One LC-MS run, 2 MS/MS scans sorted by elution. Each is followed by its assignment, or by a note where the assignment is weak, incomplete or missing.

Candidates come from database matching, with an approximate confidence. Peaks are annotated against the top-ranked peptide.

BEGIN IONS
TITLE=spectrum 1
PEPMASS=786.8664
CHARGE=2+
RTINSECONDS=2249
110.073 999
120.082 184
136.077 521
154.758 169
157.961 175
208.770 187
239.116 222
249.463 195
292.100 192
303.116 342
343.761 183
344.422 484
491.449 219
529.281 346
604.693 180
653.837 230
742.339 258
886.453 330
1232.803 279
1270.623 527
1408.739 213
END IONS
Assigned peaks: none
Proposed peptide: no reliable match

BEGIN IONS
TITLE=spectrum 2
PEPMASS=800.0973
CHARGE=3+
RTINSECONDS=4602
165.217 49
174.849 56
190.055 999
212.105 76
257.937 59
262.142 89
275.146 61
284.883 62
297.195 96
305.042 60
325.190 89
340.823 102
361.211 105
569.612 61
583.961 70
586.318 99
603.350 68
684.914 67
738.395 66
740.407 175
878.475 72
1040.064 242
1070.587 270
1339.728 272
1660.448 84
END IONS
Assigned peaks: none
Proposed peptide: no peptide assigned

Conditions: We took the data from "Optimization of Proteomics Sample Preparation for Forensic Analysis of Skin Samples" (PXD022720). Taxon: Homo sapiens. Pooled skin (3 mg) lysed in RapiGest or ProteaseMAX in ammonium bicarbonate by sonication and heating; DTT reduction, iodoacetamide alkylation, trypsin digestion 3 or 16 h at 37 or 50 °C; analysed on a Q Exactive. Experimental condition: material: epidermal skin (pooled from donors); extract: ProteaseMAX surfactant; time: 16 h trypsin digestion; digestion temperature: 37 °C. The peptides result from digestion with trypsin. Which instrument? Q Exactive.